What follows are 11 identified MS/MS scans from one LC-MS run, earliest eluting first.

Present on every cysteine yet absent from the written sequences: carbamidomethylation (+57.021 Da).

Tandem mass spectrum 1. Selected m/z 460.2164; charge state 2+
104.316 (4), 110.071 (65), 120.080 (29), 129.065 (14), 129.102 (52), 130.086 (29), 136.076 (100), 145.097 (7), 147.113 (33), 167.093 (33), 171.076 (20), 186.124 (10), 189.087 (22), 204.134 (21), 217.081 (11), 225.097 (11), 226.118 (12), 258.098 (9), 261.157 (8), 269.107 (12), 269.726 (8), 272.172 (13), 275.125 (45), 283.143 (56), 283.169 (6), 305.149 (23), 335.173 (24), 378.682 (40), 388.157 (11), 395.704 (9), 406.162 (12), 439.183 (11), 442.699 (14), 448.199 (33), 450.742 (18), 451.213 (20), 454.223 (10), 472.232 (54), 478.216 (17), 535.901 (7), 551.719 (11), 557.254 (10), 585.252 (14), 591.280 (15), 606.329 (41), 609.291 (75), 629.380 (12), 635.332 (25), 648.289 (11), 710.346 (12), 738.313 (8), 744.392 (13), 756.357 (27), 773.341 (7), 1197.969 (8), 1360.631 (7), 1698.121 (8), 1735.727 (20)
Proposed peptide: YFHHMGK
ID confidence: confident, 99%
Error: +1.3 ppm
Assigned peaks:
104.316 4 unknown
110.071 65 imm H
120.080 29 imm F
129.065 14 unknown
129.102 52 y1-H2O
130.086 29 y1-NH3
136.076 100 imm Y
145.097 7 unknown
147.113 33 y1
167.093 33 unknown
171.076 20 unknown
186.124 10 y2-H2O
189.087 22 unknown
204.134 21 y2
217.081 11 unknown
225.097 11 unknown
226.118 12 unknown
258.098 9 unknown
261.157 8 unknown
269.107 12 int. HM
269.726 8 unknown
272.172 13 unknown
275.125 45 int. HH
283.143 56 a2
283.169 6 unknown
305.149 23 y5^2
335.173 24 y3
378.682 40 y6^2
388.157 11 unknown
395.704 9 unknown
406.162 12 int. HHM
439.183 11 unknown
442.699 14 unknown
448.199 33 b3
450.742 18 unknown
451.213 20 precursor-H2O^2
454.223 10 y4-H2O
472.232 54 y4
478.216 17 unknown
535.901 7 unknown
551.719 11 unknown
557.254 10 unknown
585.252 14 b4
591.280 15 unknown
606.329 41 unknown
609.291 75 y5
629.380 12 unknown
635.332 25 unknown
648.289 11 unknown
710.346 12 unknown
738.313 8 unknown
744.392 13 unknown
756.357 27 y6
773.341 7 unknown
1197.969 8 unknown
1360.631 7 unknown
1698.121 8 unknown
1735.727 20 unknown

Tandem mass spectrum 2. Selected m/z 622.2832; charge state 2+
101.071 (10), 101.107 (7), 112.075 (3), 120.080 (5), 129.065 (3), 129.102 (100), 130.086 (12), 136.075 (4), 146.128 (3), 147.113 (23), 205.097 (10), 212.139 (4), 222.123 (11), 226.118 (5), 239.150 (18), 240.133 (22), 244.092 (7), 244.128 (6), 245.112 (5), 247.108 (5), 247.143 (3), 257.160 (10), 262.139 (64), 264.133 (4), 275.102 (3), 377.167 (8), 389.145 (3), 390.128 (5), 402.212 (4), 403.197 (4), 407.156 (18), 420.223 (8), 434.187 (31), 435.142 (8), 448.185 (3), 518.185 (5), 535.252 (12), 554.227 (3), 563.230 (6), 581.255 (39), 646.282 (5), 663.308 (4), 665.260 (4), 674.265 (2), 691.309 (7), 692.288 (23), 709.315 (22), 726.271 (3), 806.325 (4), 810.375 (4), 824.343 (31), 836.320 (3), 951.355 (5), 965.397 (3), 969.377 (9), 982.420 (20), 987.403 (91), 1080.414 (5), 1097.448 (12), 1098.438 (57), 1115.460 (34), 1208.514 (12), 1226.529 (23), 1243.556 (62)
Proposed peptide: KQYDQFGDDK
ID confidence: confident, 99%
Error: +0.1 ppm
Assigned peaks:
101.071 10 imm Q
101.107 7 a1
112.075 3 unknown
120.080 5 imm F
129.065 3 unknown
129.102 100 y1-H2O
130.086 12 y1-NH3
136.075 4 imm Y
146.128 3 unknown
147.113 23 y1
205.097 10 int. FG
212.139 4 unknown
222.123 11 unknown
226.118 5 unknown
239.150 18 b2-H2O
240.133 22 b2-NH3
244.092 7 int. DQ
244.128 6 y2-H2O
245.112 5 y2-NH3
247.108 5 unknown
247.143 3 unknown
257.160 10 b2
262.139 64 y2
264.133 4 unknown
275.102 3 unknown
377.167 8 y3
389.145 3 unknown
390.128 5 unknown
402.212 4 b3-H2O
403.197 4 b3-NH3
407.156 18 int. QYD
420.223 8 b3
434.187 31 y4
435.142 8 unknown
448.185 3 int. DQFG
518.185 5 unknown
535.252 12 b4
554.227 3 int. YDQF
563.230 6 unknown
581.255 39 y5
646.282 5 b5-NH3
663.308 4 b5
665.260 4 unknown
674.265 2 unknown
691.309 7 y6-H2O
692.288 23 y6-NH3
709.315 22 y6
726.271 3 unknown
806.325 4 y7-H2O
810.375 4 b6
824.343 31 y7
836.320 3 unknown
951.355 5 unknown
965.397 3 b8-NH3
969.377 9 unknown
982.420 20 b8
987.403 91 y8
1080.414 5 b9-NH3
1097.448 12 b9
1098.438 57 y9-NH3
1115.460 34 y9
1208.514 12 unknown
1226.529 23 unknown
1243.556 62 precursor

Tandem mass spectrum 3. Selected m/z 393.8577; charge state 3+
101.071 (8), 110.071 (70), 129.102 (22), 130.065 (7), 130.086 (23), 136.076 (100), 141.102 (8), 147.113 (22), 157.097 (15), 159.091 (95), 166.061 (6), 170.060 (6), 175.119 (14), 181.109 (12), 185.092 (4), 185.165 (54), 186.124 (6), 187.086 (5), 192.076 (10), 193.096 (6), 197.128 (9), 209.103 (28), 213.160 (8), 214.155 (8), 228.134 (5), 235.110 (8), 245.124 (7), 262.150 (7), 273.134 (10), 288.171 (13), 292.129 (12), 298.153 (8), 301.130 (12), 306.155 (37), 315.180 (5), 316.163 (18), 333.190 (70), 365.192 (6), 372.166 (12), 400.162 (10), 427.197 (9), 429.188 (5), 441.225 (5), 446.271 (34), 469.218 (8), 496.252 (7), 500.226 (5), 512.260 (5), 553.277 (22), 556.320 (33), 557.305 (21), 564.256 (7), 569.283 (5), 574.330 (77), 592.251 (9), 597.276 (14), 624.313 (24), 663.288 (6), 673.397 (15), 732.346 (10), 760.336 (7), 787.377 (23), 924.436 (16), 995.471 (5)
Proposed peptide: SPAHYAGYWK
ID confidence: confident, 99%
Error: +0.3 ppm
Assigned peaks:
101.071 8 unknown
110.071 70 imm H
129.102 22 y1-H2O
130.065 7 unknown
130.086 23 y1-NH3
136.076 100 imm Y
141.102 8 unknown
147.113 22 y1
157.097 15 a2
159.091 95 imm W
166.061 6 unknown
170.060 6 unknown
175.119 14 unknown
181.109 12 int. AH-CO
185.092 4 b2
185.165 54 unknown
186.124 6 unknown
187.086 5 unknown
192.076 10 unknown
193.096 6 unknown
197.128 9 unknown
209.103 28 int. AH
213.160 8 unknown
214.155 8 unknown
228.134 5 a3
235.110 8 int. YA
245.124 7 unknown
262.150 7 unknown
273.134 10 int. HY-CO
288.171 13 unknown
292.129 12 int. YAG
298.153 8 unknown
301.130 12 int. HY
306.155 37 int. PAH
315.180 5 y2-H2O
316.163 18 y2-NH3
333.190 70 y2
365.192 6 unknown
372.166 12 int. AHY
400.162 10 unknown
427.197 9 unknown
429.188 5 int. HYAG
441.225 5 unknown
446.271 34 unknown
469.218 8 int. PAHY
496.252 7 y3
500.226 5 unknown
512.260 5 unknown
553.277 22 y4
556.320 33 unknown
557.305 21 unknown
564.256 7 unknown
569.283 5 unknown
574.330 77 unknown
592.251 9 unknown
597.276 14 int. PAHYAG
624.313 24 y5
663.288 6 unknown
673.397 15 unknown
732.346 10 unknown
760.336 7 unknown
787.377 23 y6
924.436 16 y7
995.471 5 y8

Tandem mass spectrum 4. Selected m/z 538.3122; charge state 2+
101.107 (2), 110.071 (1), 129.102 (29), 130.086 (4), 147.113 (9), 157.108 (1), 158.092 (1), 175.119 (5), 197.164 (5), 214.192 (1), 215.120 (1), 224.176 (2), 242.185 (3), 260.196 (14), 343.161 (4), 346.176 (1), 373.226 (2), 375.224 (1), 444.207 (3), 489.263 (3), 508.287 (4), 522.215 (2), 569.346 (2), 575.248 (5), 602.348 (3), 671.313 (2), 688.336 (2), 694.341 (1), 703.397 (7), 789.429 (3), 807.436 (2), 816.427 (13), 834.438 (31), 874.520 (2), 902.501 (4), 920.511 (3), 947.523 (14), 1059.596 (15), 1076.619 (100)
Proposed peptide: KIMTLNDIK
ID confidence: confident, 99%
Error: -0.8 ppm
Assigned peaks:
101.107 2 a1
110.071 1 unknown
129.102 29 y1-H2O
130.086 4 y1-NH3
147.113 9 y1
157.108 1 unknown
158.092 1 unknown
175.119 5 unknown
197.164 5 unknown
214.192 1 a2
215.120 1 unknown
224.176 2 b2-H2O
242.185 3 b2
260.196 14 y2
343.161 4 int. LND
346.176 1 int. IMT
373.226 2 b3
375.224 1 y3
444.207 3 int. TLND
489.263 3 y4
508.287 4 unknown
522.215 2 unknown
569.346 2 b5-H2O
575.248 5 unknown
602.348 3 y5
671.313 2 unknown
688.336 2 unknown
694.341 1 unknown
703.397 7 y6
789.429 3 unknown
807.436 2 unknown
816.427 13 b7
834.438 31 y7
874.520 2 unknown
902.501 4 unknown
920.511 3 unknown
947.523 14 y8
1059.596 15 unknown
1076.619 100 unknown

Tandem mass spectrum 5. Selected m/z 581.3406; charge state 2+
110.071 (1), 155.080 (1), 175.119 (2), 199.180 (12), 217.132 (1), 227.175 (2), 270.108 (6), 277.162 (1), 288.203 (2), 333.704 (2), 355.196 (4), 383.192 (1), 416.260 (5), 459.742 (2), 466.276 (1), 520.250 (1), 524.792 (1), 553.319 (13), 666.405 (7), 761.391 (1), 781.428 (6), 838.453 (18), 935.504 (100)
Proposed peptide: LLPGDIHQIR
ID confidence: confident, 99%
Error: +0.0 ppm
Assigned peaks:
110.071 1 imm H
155.080 1 int. PG
175.119 2 y1
199.180 12 a2
217.132 1 unknown
227.175 2 b2
270.108 6 int. PGD
277.162 1 unknown
288.203 2 y2
333.704 2 y5^2
355.196 4 unknown
383.192 1 int. LPGD
416.260 5 y3
459.742 2 y8-NH3^2
466.276 1 unknown
520.250 1 int. PGDIH
524.792 1 y9^2
553.319 13 y4
666.405 7 y5
761.391 1 unknown
781.428 6 y6
838.453 18 y7
935.504 100 y8

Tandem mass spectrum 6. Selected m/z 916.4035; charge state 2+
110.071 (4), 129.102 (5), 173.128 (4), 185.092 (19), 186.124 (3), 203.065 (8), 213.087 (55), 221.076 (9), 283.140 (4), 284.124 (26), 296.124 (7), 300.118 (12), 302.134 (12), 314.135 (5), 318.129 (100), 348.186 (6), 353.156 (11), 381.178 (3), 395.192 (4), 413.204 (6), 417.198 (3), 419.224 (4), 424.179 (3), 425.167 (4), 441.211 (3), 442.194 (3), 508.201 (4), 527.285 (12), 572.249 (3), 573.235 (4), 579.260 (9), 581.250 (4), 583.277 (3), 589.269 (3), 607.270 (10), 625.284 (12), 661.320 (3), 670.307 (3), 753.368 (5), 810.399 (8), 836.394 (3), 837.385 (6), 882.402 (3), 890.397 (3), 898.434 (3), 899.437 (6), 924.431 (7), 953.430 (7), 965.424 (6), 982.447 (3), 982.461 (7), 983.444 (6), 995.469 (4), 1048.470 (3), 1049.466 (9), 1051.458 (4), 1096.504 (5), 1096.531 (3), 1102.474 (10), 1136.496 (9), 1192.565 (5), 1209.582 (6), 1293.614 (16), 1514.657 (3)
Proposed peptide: DSVMSANGKPDPDTVPDS
ID confidence: fairly confident, 90%
Error: -0.9 ppm
Assigned peaks:
110.071 4 unknown
129.102 5 unknown
173.128 4 unknown
185.092 19 unknown
186.124 3 unknown
203.065 8 b2
213.087 55 unknown
221.076 9 y2
283.140 4 unknown
284.124 26 b3-H2O
296.124 7 int. PDT-H2O
300.118 12 y3-H2O
302.134 12 b3
314.135 5 int. PDT
318.129 100 y3
348.186 6 unknown
353.156 11 unknown
381.178 3 unknown
395.192 4 unknown
413.204 6 int. PDTV
417.198 3 y4
419.224 4 unknown
424.179 3 unknown
425.167 4 int. PDPD
441.211 3 unknown
442.194 3 unknown
508.201 4 unknown
527.285 12 unknown
572.249 3 unknown
573.235 4 b6-H2O
579.260 9 unknown
581.250 4 unknown
583.277 3 unknown
589.269 3 unknown
607.270 10 unknown
625.284 12 int. PDPDTV
661.320 3 unknown
670.307 3 unknown
753.368 5 unknown
810.399 8 unknown
836.394 3 unknown
837.385 6 unknown
882.402 3 unknown
890.397 3 b9
898.434 3 unknown
899.437 6 unknown
924.431 7 unknown
953.430 7 unknown
965.424 6 unknown
982.447 3 unknown
982.461 7 unknown
983.444 6 unknown
995.469 4 unknown
1048.470 3 unknown
1049.466 9 unknown
1051.458 4 unknown
1096.504 5 unknown
1096.531 3 unknown
1102.474 10 b11
1136.496 9 unknown
1192.565 5 unknown
1209.582 6 unknown
1293.614 16 unknown
1514.657 3 b15

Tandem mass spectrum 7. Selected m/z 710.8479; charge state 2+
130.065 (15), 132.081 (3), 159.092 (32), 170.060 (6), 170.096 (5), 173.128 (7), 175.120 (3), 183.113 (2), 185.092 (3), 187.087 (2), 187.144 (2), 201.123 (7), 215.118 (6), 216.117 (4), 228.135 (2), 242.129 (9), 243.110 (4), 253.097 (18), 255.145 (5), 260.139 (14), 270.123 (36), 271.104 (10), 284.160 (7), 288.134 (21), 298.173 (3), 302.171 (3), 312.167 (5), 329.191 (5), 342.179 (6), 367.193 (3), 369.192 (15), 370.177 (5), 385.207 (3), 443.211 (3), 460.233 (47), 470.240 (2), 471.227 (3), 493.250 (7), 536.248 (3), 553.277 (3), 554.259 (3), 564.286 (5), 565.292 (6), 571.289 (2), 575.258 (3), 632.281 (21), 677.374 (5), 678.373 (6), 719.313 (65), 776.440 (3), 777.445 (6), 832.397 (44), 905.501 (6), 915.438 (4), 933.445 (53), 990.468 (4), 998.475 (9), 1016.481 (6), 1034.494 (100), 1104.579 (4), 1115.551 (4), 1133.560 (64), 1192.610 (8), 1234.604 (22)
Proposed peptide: WTVTTLSGDMGPR
ID confidence: confident, 99%
Error: -0.3 ppm
Assigned peaks:
130.065 15 unknown
132.081 3 unknown
159.092 32 imm W
170.060 6 unknown
170.096 5 unknown
173.128 7 int. TV-CO
175.120 3 y1
183.113 2 int. TV-H2O
185.092 3 unknown
187.087 2 unknown
187.144 2 unknown
201.123 7 int. TV
215.118 6 unknown
216.117 4 unknown
228.135 2 unknown
242.129 9 unknown
243.110 4 unknown
253.097 18 unknown
255.145 5 y2-NH3
260.139 14 a2
270.123 36 b2-H2O
271.104 10 unknown
284.160 7 int. TVT-H2O
288.134 21 b2
298.173 3 unknown
302.171 3 int. TVT
312.167 5 y3-NH3
329.191 5 y3
342.179 6 unknown
367.193 3 unknown
369.192 15 b3-H2O
370.177 5 unknown
385.207 3 unknown
443.211 3 y4-NH3
460.233 47 y4
470.240 2 b4-H2O
471.227 3 unknown
493.250 7 unknown
536.248 3 unknown
553.277 3 unknown
554.259 3 unknown
564.286 5 unknown
565.292 6 unknown
571.289 2 b5-H2O
575.258 3 y5
632.281 21 y6
677.374 5 unknown
678.373 6 unknown
719.313 65 y7
776.440 3 unknown
777.445 6 unknown
832.397 44 y8
905.501 6 unknown
915.438 4 y9-H2O
933.445 53 y9
990.468 4 unknown
998.475 9 unknown
1016.481 6 y10-H2O
1034.494 100 y10
1104.579 4 unknown
1115.551 4 y11-H2O
1133.560 64 y11
1192.610 8 unknown
1234.604 22 y12

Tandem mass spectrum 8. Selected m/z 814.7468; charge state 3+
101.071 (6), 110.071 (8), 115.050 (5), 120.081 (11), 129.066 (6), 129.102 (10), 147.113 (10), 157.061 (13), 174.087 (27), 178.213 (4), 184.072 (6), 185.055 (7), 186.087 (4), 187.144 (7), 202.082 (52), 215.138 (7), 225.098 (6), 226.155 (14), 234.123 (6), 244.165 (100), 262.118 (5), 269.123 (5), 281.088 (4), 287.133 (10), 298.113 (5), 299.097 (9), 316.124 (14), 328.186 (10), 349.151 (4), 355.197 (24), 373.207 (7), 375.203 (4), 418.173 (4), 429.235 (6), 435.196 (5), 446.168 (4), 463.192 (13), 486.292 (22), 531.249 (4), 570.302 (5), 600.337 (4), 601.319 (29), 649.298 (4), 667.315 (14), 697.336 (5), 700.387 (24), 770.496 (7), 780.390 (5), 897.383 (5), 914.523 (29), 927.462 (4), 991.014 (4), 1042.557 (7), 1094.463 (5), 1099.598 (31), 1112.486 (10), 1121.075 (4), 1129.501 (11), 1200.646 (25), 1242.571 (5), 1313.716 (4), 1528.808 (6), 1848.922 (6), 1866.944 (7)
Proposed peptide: NSNFLNSHSQLTGQTLVDLEPK
ID confidence: confident, 99%
Error: -0.0 ppm
Assigned peaks:
101.071 6 imm Q
110.071 8 imm H
115.050 5 unknown
120.081 11 imm F
129.066 6 unknown
129.102 10 y1-H2O
147.113 10 y1
157.061 13 unknown
174.087 27 a2
178.213 4 unknown
184.072 6 b2-H2O
185.055 7 b2-NH3
186.087 4 int. GQ
187.144 7 int. LT-CO
202.082 52 b2
215.138 7 int. LT
225.098 6 int. SH
226.155 14 y2-H2O
234.123 6 int. NF-CO
244.165 100 y2
262.118 5 int. NF
269.123 5 int. TGQ-H2O
281.088 4 unknown
287.133 10 int. TGQ
298.113 5 b3-H2O
299.097 9 b3-NH3
316.124 14 b3
328.186 10 int. LVD
349.151 4 int. SNF
355.197 24 y3-H2O
373.207 7 y3
375.203 4 int. NFL
418.173 4 unknown
429.235 6 int. TLVD
435.196 5 a4
446.168 4 b4-NH3
463.192 13 b4
486.292 22 y4
531.249 4 unknown
570.302 5 unknown
600.337 4 unknown
601.319 29 y5
649.298 4 unknown
667.315 14 unknown
697.336 5 unknown
700.387 24 y6
770.496 7 unknown
780.390 5 unknown
897.383 5 b8-NH3
914.523 29 y8
927.462 4 unknown
991.014 4 unknown
1042.557 7 unknown
1094.463 5 unknown
1099.598 31 y10
1112.486 10 b10-NH3
1121.075 4 y20^2
1129.501 11 b10
1200.646 25 y11
1242.571 5 b11
1313.716 4 y12
1528.808 6 y14
1848.922 6 y17-H2O
1866.944 7 y17

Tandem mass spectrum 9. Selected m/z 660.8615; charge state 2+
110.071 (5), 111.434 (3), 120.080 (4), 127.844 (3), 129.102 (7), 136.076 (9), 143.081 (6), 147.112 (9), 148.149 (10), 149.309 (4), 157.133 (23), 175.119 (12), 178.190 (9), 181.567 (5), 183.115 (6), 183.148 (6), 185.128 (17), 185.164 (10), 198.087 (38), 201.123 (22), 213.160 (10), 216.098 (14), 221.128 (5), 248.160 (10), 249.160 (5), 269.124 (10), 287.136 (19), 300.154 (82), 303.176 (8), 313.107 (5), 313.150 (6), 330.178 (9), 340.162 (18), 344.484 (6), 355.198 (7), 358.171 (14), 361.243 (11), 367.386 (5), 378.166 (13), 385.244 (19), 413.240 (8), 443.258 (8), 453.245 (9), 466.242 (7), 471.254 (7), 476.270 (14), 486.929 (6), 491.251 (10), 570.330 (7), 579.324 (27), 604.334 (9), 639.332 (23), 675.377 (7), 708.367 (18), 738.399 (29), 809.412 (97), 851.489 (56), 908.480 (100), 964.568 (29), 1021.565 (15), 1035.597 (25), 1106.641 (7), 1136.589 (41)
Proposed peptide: LADIVTELYQR
ID confidence: confident, 99%
Error: -0.1 ppm
Assigned peaks:
110.071 5 unknown
111.434 3 unknown
120.080 4 unknown
127.844 3 unknown
129.102 7 unknown
136.076 9 imm Y
143.081 6 unknown
147.112 9 unknown
148.149 10 unknown
149.309 4 unknown
157.133 23 a2
175.119 12 y1
178.190 9 unknown
181.567 5 unknown
183.115 6 unknown
183.148 6 unknown
185.128 17 b2
185.164 10 int. IV-CO
198.087 38 unknown
201.123 22 int. VT
213.160 10 int. IV
216.098 14 unknown
221.128 5 unknown
248.160 10 unknown
249.160 5 unknown
269.124 10 unknown
287.136 19 unknown
300.154 82 b3
303.176 8 y2
313.107 5 unknown
313.150 6 unknown
330.178 9 unknown
340.162 18 unknown
344.484 6 unknown
355.198 7 unknown
358.171 14 unknown
361.243 11 unknown
367.386 5 unknown
378.166 13 unknown
385.244 19 a4
413.240 8 b4
443.258 8 unknown
453.245 9 unknown
466.242 7 y3
471.254 7 unknown
476.270 14 unknown
486.929 6 unknown
491.251 10 unknown
570.330 7 unknown
579.324 27 y4
604.334 9 unknown
639.332 23 unknown
675.377 7 unknown
708.367 18 y5
738.399 29 unknown
809.412 97 y6
851.489 56 unknown
908.480 100 y7
964.568 29 unknown
1021.565 15 y8
1035.597 25 unknown
1106.641 7 unknown
1136.589 41 y9

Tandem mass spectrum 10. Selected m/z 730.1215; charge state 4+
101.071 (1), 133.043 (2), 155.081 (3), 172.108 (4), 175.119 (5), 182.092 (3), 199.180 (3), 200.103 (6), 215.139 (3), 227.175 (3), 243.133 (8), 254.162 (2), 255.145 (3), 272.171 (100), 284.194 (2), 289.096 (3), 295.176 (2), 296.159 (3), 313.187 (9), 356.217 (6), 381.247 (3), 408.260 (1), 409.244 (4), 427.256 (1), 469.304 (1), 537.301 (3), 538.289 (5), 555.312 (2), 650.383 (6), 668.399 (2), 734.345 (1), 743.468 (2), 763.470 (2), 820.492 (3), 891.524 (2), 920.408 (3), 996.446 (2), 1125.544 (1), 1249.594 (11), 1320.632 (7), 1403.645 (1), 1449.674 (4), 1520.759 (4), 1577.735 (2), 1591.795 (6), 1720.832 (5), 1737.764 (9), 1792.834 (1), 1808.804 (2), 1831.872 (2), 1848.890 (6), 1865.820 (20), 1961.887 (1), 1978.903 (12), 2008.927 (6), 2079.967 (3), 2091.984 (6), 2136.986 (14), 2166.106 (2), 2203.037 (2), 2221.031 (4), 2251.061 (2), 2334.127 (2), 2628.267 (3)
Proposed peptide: QALLELLGACQEAPRPHLGEFEADPR
ID confidence: confident, 99%
Error: +0.6 ppm
Assigned peaks:
101.071 1 a1
133.043 2 imm C(cam)
155.081 3 unknown
172.108 4 a2
175.119 5 y1
182.092 3 b2-H2O
199.180 3 int. LL-CO
200.103 6 b2
215.139 3 int. LE-CO
227.175 3 int. LL
243.133 8 int. LE
254.162 2 y2-H2O
255.145 3 y2-NH3
272.171 100 y2
284.194 2 int. LLG
289.096 3 int. CQ
295.176 2 b3-H2O
296.159 3 b3-NH3
313.187 9 b3
356.217 6 int. LLE
381.247 3 unknown
408.260 1 b4-H2O
409.244 4 b4-NH3
427.256 1 int. ALLE
469.304 1 int. LLEL
537.301 3 b5-H2O
538.289 5 b5-NH3
555.312 2 b5
650.383 6 b6-H2O
668.399 2 b6
734.345 1 y6
743.468 2 unknown
763.470 2 b7-H2O
820.492 3 b8-H2O
891.524 2 b9-H2O
920.408 3 y8
996.446 2 y17-NH3^2
1125.544 1 y20^2
1249.594 11 y11-H2O
1320.632 7 unknown
1403.645 1 unknown
1449.674 4 unknown
1520.759 4 y13
1577.735 2 unknown
1591.795 6 y14
1720.832 5 y15
1737.764 9 unknown
1792.834 1 unknown
1808.804 2 unknown
1831.872 2 y16-NH3
1848.890 6 y16
1865.820 20 unknown
1961.887 1 unknown
1978.903 12 unknown
2008.927 6 y17
2079.967 3 y18
2091.984 6 unknown
2136.986 14 y19
2166.106 2 b20-H2O
2203.037 2 unknown
2221.031 4 unknown
2251.061 2 unknown
2334.127 2 unknown
2628.267 3 b24-H2O

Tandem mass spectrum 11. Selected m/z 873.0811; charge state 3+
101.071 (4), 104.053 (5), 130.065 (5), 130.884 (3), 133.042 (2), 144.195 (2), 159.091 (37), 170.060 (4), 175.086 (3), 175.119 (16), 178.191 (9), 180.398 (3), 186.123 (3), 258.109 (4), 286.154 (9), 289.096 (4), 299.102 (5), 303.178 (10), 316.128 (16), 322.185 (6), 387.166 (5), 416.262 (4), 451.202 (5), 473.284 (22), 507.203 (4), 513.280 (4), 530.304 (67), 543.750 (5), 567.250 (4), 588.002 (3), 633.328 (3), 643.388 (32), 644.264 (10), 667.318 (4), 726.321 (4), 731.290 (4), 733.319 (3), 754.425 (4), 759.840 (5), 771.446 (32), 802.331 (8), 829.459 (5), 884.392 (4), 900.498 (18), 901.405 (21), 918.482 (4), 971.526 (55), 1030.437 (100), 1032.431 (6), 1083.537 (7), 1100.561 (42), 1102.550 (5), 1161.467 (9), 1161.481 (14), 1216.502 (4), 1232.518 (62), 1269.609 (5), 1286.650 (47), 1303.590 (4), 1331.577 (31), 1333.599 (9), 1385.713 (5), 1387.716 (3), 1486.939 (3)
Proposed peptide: CQFAHSAVEMAVWEAEQLGGLQR
ID confidence: confident, 99%
Error: +0.1 ppm
Assigned peaks:
101.071 4 imm Q
104.053 5 imm M
130.065 5 unknown
130.884 3 unknown
133.042 2 a1
144.195 2 unknown
159.091 37 imm W
170.060 4 unknown
175.086 3 unknown
175.119 16 y1
178.191 9 unknown
180.398 3 unknown
186.123 3 unknown
258.109 4 int. EQ
286.154 9 y2-NH3
289.096 4 b2
299.102 5 unknown
303.178 10 y2
316.128 16 int. WE
322.185 6 unknown
387.166 5 int. WEA
416.262 4 y3
451.202 5 b8^2
473.284 22 y4
507.203 4 b4
513.280 4 y5-NH3
530.304 67 y5
543.750 5 unknown
567.250 4 unknown
588.002 3 unknown
633.328 3 unknown
643.388 32 y6
644.264 10 b5
667.318 4 unknown
726.321 4 unknown
731.290 4 b6
733.319 3 unknown
754.425 4 y7-NH3
759.840 5 unknown
771.446 32 y7
802.331 8 b7
829.459 5 unknown
884.392 4 unknown
900.498 18 y8
901.405 21 b8
918.482 4 unknown
971.526 55 y9
1030.437 100 b9
1032.431 6 unknown
1083.537 7 y10-NH3
1100.561 42 y10
1102.550 5 unknown
1161.467 9 unknown
1161.481 14 b10
1216.502 4 unknown
1232.518 62 b11
1269.609 5 y11-NH3
1286.650 47 y11
1303.590 4 a12
1331.577 31 b12
1333.599 9 unknown
1385.713 5 y12
1387.716 3 unknown
1486.939 3 unknown

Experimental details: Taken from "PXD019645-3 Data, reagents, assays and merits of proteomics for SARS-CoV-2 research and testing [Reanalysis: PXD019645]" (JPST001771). Sample details: material: cells. The peptides result from digestion with trypsin. Spectra from Orbitrap Fusion Lumos.